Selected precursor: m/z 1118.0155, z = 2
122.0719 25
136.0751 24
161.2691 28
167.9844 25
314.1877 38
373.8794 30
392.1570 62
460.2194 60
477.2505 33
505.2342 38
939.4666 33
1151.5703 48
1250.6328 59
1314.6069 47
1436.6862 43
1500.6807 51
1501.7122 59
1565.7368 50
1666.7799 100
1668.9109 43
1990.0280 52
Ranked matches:
#1 YGGNITEGEYTSEQIGTM[Oxidation]LR [0.60]
#2 none of these [0.40]
Measured neutral mass: 2234.016 Da
Fragment assignments: 136.08 -> imm. Y, 392.16 -> b4, 505.23 -> b5, 1151.57 -> y10, 1250.63 -> y11-CH4SO, 1500.68 -> y13, 1565.74 -> y14-CH4SO

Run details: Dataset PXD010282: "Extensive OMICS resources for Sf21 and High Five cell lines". The study covers Spodoptera frugiperda and Trichoplusia ni. The sample: strain: High Five; material: cells; extract: tryptic peptides, high pH reversed-phase prefractionated; method: MaxQuant Andromeda peak list, HCD FTMS. Protease for the digest: trypsin. Peaks come from MaxQuant's processed lists, in which most multiply charged fragments are given as 1+.